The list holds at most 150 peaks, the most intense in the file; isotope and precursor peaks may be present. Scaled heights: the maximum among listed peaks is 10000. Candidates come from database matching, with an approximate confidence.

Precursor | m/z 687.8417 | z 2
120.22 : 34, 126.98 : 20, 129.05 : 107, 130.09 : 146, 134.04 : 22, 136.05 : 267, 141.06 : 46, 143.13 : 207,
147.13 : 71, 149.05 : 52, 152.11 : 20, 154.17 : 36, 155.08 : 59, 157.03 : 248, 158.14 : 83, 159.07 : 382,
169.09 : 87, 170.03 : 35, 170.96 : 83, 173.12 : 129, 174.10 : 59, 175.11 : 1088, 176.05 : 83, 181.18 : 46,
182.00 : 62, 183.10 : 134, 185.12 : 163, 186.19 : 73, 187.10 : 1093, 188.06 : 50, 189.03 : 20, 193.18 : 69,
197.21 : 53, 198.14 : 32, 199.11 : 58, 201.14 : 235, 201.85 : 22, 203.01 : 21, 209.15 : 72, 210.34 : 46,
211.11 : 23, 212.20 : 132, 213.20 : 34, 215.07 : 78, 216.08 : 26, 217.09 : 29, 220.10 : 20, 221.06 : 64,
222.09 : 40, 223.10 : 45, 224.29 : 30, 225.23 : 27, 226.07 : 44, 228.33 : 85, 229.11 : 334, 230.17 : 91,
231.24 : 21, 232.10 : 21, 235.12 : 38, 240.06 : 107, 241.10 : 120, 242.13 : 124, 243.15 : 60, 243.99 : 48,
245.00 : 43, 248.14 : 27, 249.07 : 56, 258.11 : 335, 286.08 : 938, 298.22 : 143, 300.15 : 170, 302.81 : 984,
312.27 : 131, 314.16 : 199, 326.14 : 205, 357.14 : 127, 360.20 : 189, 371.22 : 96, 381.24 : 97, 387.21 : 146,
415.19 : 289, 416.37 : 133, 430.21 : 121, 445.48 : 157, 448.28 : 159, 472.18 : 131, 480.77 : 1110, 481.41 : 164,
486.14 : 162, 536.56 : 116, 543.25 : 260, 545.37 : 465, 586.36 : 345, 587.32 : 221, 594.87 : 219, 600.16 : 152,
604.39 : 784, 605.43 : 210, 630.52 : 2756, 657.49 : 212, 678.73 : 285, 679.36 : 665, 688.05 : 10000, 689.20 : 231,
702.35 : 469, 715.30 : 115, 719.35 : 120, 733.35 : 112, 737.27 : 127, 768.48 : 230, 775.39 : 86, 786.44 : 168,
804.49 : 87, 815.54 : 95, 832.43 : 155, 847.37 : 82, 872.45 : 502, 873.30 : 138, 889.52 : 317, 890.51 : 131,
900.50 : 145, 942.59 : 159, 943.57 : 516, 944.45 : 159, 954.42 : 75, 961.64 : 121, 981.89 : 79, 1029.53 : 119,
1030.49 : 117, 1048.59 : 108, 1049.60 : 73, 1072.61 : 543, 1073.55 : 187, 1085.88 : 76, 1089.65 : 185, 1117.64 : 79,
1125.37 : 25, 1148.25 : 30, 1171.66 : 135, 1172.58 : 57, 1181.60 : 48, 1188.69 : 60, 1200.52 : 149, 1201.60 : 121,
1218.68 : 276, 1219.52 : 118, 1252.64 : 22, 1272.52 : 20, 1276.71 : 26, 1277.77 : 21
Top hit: DAVEAGIDSWRR
Match probability: 0.99
Alternative assignments: none
Mods: none; Monoisotopic mass: 1373.6688 Da; Intensity explained: 39%; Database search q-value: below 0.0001; Source protein: 6-phosphogluconate dehydrogenase, decarboxylating (gnd, A0QYE7); Protein's organism: Mycolicibacterium smegmatis; Order taken from the database: S9-R11
Fragment matches:
- y1-H2O, 157.03
- b2-H2O, 169.09
- y1, 175.11
- b2, 187.10
- a3, 258.11
- b3, 286.08
- y2-NH3, 314.16
- a4, 387.21
- b4, 415.19
- y8++, 480.77
- b5, 486.14
- b6, 543.25
- y9++, 545.37
- y4-H2O, 586.36
- y4, 604.39
- y4 iso1, 605.43
- y11++, 630.52
- precursor-H2O++, 678.73
- y5-NH3, 702.35
- y5, 719.35
- y6, 832.43
- y7-NH3, 872.45
- y7-NH3 iso1, 873.30
- y7, 889.52
- y7 iso1, 890.51
- y8-H2O, 942.59
- y8-NH3, 943.57
- y8-NH3 iso1, 944.45
- y9-NH3, 1072.61
- y9-NH3 iso1, 1073.55
- y9, 1089.65
- y10, 1188.69
- b11, 1200.52
- b11 iso1, 1201.60

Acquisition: Sample source (organism): Mycolicibacterium smegmatis. Recorded for this sample: material: whole cells; medium: Middlebrook 7H9; time: mid-exponential phase (OD600 0.8); genotype: wild type. The proteins had been digested by trypsin. Data acquired on Orbitrap Fusion. Fragment m/z values are accurate only to about 0.5.